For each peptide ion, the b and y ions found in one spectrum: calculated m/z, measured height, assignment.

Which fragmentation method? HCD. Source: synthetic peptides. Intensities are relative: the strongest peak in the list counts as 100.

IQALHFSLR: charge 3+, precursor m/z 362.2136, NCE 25
175.119 (10%) "y1"
242.150 (9%) "b2"
288.203 (3%) "y2"
313.187 (10%) "b3"
330.185 (100%) "y5++"
375.235 (31%) "y3"
386.727 (19%) "y6++"
422.245 (48%) "y7++"
486.275 (26%) "y8++"
522.303 (79%) "y4"
659.362 (40%) "y5"
772.446 (14%) "y6"
843.484 (2%) "y7"

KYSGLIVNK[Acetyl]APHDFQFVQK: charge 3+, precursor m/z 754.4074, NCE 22
147.113 (24%) "y1"
275.171 (12%) "y2"
292.166 (21%) "b2"
523.306 (10%) "b9++"
549.303 (9%) "b5"
573.291 (39%) "y9++"
733.394 (25%) "b13++"
750.883 (10%) "y12++"
800.418 (33%) "y13++"
856.960 (35%) "y14++"
870.957 (8%) "b15++"
944.491 (30%) "b16++"
985.528 (100%) "y17++"
994.025 (51%) "b17++"
1045.604 (9%) "b9"
1058.055 (24%) "b18++"
1067.060 (75%) "y18++"
1116.641 (20%) "b10"
1145.574 (34%) "y9"
1216.611 (8%) "y10"

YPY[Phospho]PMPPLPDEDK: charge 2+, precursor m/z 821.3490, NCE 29
147.113 (14%) "y1"
261.123 (9%) "b2"
262.140 (10%) "y2"
504.153 (54%) "b3"
603.262 (77%) "y5"
732.246 (51%) "b5"
739.817 (72%) "y12++"
813.399 (9%) "y7"
910.452 (100%) "y8"
1039.436 (73%) "b8"
1138.545 (71%) "y10"
1251.516 (12%) "b10"
1381.575 (23%) "y11"

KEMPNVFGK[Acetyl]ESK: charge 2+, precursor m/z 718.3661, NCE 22
147.113 (5%) "y1"
234.145 (30%) "y2"
258.145 (11%) "b2"
363.187 (6%) "y3"
389.185 (66%) "b3"
524.277 (16%) "y9++"
533.293 (4%) "y4"
589.797 (41%) "y10++"
590.314 (25%) "y5"
600.281 (5%) "b5"
645.313 (5%) "b11++"
654.319 (12%) "y11++"
699.349 (24%) "b6"
737.383 (35%) "y6"
836.451 (6%) "y7"
846.418 (14%) "b7"
950.494 (6%) "y8"
1047.547 (100%) "y9"
1073.545 (9%) "b9"
1178.587 (46%) "y10"
1202.587 (27%) "b10"
1289.620 (8%) "b11"
1307.630 (45%) "y11"

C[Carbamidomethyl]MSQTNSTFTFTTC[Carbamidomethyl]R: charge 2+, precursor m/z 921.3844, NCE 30
175.119 (15%) "y1"
292.078 (85%) "b2"
335.150 (17%) "y2"
379.110 (57%) "b3"
436.197 (46%) "y3"
507.169 (22%) "b4"
537.245 (71%) "y4"
608.217 (14%) "b5"
684.313 (58%) "y5"
785.361 (96%) "y6"
932.429 (74%) "y7"
1033.477 (66%) "y8"
1120.509 (85%) "y9"
1234.552 (96%) "y10"
1335.600 (100%) "y11"
1463.658 (20%) "y12"
1550.690 (46%) "y13"

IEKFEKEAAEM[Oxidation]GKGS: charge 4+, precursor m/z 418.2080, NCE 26
106.050 (7%) "y1"
163.071 (8%) "y2"
243.134 (24%) "b2"
248.115 (23%) "y5++"
291.166 (8%) "y3"
312.637 (5%) "y6++"
325.843 (1%) "b8+++"
348.188 (100%) "y4"
349.522 (10%) "b9+++"
371.229 (3%) "b3"
388.221 (3%) "b6++"
392.536 (20%) "b10+++"
441.548 (12%) "b11+++"
452.742 (5%) "b7++"
476.566 (15%) "y13+++"
488.261 (13%) "b8++"
495.223 (53%) "y5"
512.242 (5%) "y10++"
519.580 (43%) "y14+++"
522.261 (4%) "b14+++"
523.779 (23%) "b9++"
576.764 (4%) "y11++"
588.301 (28%) "b10++"
624.266 (7%) "y6"
647.340 (8%) "b5"
650.298 (18%) "y12++"
661.818 (2%) "b11++"
695.303 (2%) "y7"
775.435 (1%) "b6"
904.477 (1%) "b7"

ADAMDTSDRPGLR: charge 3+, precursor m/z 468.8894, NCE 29
175.119 (9%) "y1"
187.071 (22%) "b2"
258.108 (10%) "b3"
299.693 (17%) "y5++"
400.722 (4%) "y7++"
442.277 (5%) "y4"
451.246 (34%) "y8++"
508.760 (62%) "y9++"
574.280 (48%) "y10++"
598.378 (2%) "y5"
609.798 (100%) "y11++"
667.312 (39%) "y12++"

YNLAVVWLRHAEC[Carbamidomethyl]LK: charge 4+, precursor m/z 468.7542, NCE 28
147.113 (7%) "y1"
260.197 (4%) "y2"
278.114 (28%) "b2"
379.187 (2%) "y6++"
391.198 (8%) "b3"
404.882 (8%) "y9+++"
420.228 (6%) "y3"
437.905 (15%) "y10+++"
457.237 (5%) "y7++"
462.235 (6%) "b4"
470.927 (16%) "y11+++"
494.606 (10%) "y12+++"
513.779 (24%) "y8++"
532.301 (12%) "y13+++"
549.270 (5%) "y4"
561.303 (6%) "b5"
570.315 (3%) "y14+++"
606.819 (100%) "y9++"
620.307 (5%) "y5"
656.353 (87%) "y10++"
660.372 (2%) "b6"
705.887 (63%) "y11++"
741.406 (81%) "y12++"
757.366 (4%) "y6"
797.948 (3%) "y13++"
913.467 (2%) "y7"
1026.551 (2%) "y8"

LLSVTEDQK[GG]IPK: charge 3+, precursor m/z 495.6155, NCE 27
147.113 (11%) "y1"
227.175 (45%) "b2"
244.166 (100%) "y2"
300.197 (2%) "y4++"
314.207 (5%) "b3"
357.250 (15%) "y3"
421.740 (3%) "y6++"
486.261 (4%) "y7++"
536.785 (56%) "y8++"
586.320 (8%) "y9++"
599.388 (16%) "y4"
621.340 (16%) "b10++"
629.836 (60%) "y10++"
686.378 (23%) "y11++"
727.446 (10%) "y5"
842.473 (30%) "y6"
971.516 (21%) "y7"
1072.563 (49%) "y8"
1128.589 (8%) "b9"

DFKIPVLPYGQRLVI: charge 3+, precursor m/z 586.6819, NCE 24
132.102 (8%) "y1"
231.170 (3%) "y2"
301.171 (2%) "b5++"
350.705 (2%) "b6++"
391.198 (3%) "b3"
407.247 (5%) "b7++"
455.773 (5%) "b8++"
473.279 (100%) "y8++"
504.282 (11%) "b4"
529.821 (9%) "y9++"
601.334 (3%) "b5"
628.414 (3%) "y5"
685.436 (19%) "y6"
700.403 (46%) "b6"
707.896 (2%) "b12++"
748.472 (1%) "y13++"
764.438 (7%) "b13++"
813.487 (42%) "b7"
813.972 (10%) "b14++"
848.499 (12%) "y7"
945.552 (40%) "y8"

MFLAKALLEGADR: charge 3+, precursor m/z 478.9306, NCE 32
175.119 (45%) "y1"
181.095 (2%) "y3++"
209.606 (1%) "y4++"
279.116 (43%) "b2"
290.146 (10%) "y2"
361.183 (9%) "y3"
392.200 (10%) "b3"
418.204 (98%) "y4"
463.237 (4%) "b4"
486.777 (53%) "y9++"
522.296 (35%) "y10++"
547.247 (94%) "y5"
578.838 (34%) "y11++"
591.332 (2%) "b5"
652.372 (35%) "y12++"
660.331 (71%) "y6"
662.369 (12%) "b6"
773.415 (65%) "y7"
775.453 (11%) "b7"
844.452 (100%) "y8"
888.538 (1%) "b8"
972.547 (17%) "y9"
1043.584 (17%) "y10"

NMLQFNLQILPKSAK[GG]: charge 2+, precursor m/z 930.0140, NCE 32
246.091 (28%) "b2"
261.156 (7%) "y1"
359.175 (29%) "b3"
487.233 (8%) "b4"
547.320 (3%) "y4"
634.302 (4%) "b5"
644.373 (100%) "y5"
748.345 (3%) "b6"
757.457 (37%) "y6"
861.429 (8%) "b7"
870.541 (19%) "y7"
998.599 (17%) "y8"
1111.683 (12%) "y9"
1225.726 (15%) "y10"
1372.795 (19%) "y11"
1500.853 (8%) "y12"

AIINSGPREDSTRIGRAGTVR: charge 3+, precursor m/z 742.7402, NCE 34
175.119 (69%) "y1"
185.128 (31%) "b2"
503.294 (12%) "y5"
587.344 (100%) "y11++"
644.858 (19%) "y12++"
699.360 (25%) "b13++"
829.500 (6%) "y8"
926.493 (12%) "b18++"
938.505 (12%) "b9"
1026.551 (12%) "b20++"
1053.532 (69%) "b10"

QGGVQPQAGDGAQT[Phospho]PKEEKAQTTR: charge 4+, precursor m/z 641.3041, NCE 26
186.087 (3%) "b2"
243.109 (2%) "b3"
342.177 (12%) "b4"
396.551 (1%) "y10+++"
417.227 (2%) "y7++"
470.236 (26%) "b5"
542.261 (3%) "y14+++"
567.289 (3%) "b6"
576.310 (1%) "y5"
580.604 (2%) "y15+++"
594.323 (6%) "y10++"
599.611 (9%) "y16+++"
623.290 (10%) "y17+++"
686.648 (4%) "b20+++"
695.347 (4%) "b7"
698.327 (100%) "y19+++"
741.013 (3%) "y20+++"
748.859 (2%) "y12++"
784.377 (1%) "y13++"
812.888 (14%) "y14++"
870.402 (11%) "y15++"
898.912 (40%) "y16++"
934.431 (41%) "y17++"
998.460 (2%) "y18++"
1046.987 (3%) "y19++"
1187.638 (1%) "y10"